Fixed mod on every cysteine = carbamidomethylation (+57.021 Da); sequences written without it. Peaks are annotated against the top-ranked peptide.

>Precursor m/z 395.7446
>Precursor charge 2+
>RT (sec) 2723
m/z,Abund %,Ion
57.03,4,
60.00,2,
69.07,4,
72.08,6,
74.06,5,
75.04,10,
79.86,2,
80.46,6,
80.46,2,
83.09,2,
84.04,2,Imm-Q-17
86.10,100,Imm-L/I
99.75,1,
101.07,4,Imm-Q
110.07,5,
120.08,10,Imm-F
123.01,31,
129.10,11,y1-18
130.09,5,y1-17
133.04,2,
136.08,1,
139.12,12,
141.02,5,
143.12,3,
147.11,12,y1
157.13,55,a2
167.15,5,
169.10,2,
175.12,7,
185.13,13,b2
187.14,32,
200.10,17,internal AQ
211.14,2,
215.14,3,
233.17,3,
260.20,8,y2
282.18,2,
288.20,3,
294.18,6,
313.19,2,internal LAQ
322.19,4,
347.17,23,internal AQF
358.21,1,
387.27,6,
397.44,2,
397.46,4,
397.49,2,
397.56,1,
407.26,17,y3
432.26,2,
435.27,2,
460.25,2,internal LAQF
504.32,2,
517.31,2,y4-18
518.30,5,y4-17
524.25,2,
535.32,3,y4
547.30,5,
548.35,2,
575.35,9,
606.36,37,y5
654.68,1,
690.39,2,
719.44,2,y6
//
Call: ALAQFLK
Assignment confidence: 99%
Also possible: none
PTMs: none
Monoisotopic mass: 789.4749 Da
Error: -0.3 ppm
Matched intensity: 60%
Bond coverage: 6 of 6
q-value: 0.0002
Observed mass: 789.475 Da
Order not shown by the fragments: none

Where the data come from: The sample was prepared from Schistosoma mansoni. The proteins were cleaved with trypsin. Run on Q Exactive HF.